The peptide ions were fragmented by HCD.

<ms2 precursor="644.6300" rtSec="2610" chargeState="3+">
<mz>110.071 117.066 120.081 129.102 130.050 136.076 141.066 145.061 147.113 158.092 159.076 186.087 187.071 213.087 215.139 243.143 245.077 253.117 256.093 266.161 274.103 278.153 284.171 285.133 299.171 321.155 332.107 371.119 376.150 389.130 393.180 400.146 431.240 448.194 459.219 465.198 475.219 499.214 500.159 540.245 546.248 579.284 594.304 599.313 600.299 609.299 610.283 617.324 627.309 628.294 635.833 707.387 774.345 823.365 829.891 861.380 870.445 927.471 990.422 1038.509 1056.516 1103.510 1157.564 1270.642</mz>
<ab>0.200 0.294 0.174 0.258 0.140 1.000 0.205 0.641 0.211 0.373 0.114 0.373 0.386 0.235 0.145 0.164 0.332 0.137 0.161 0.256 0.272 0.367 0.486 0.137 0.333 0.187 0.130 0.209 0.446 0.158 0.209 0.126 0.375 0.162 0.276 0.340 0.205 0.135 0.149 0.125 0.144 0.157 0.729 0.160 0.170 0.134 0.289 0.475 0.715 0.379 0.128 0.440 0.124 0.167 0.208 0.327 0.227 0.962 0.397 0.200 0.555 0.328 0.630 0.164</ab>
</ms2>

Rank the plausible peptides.
SGEGSDELTQ(+0.98)GYIYFHK
Confidence in the match: 99%

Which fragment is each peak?
  110.071 H immonium
  117.066 a2
  120.081 F immonium
  129.102 y1-H2O
  136.076 Y immonium
  145.061 b2
  147.113 y1
  159.076 internal GE-CO
  187.071 internal GE
  215.139 internal LT
  245.077 internal DE
  256.093 b3-H2O
  266.161 y2-H2O
  274.103 b3
  284.171 y2
  285.133 internal FH
  332.107 internal SDE
  389.130 internal EGSD
  400.146 b5-H2O
  431.240 y3
  448.194 internal YFH
  579.284 y9(2+)
  594.304 y4
  627.309 y10-NH3(2+)
  635.833 y10(2+)
  707.387 y5
  829.891 y14(2+)
  870.445 y6
  927.471 y7
  1056.516 y8
  1157.564 y9
  1270.642 y10

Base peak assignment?
The ion Y immonium gives the peak at m/z 136.076; it corresponds to the immonium ion of tyrosine.

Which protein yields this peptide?
Asparagine synthetase [glutamine-hydrolyzing] (ASNS, P08243), residues 363 to 379.

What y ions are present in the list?
y1, y2, y3, y4, y5, y6, y7, y8, y9, y10 and y14.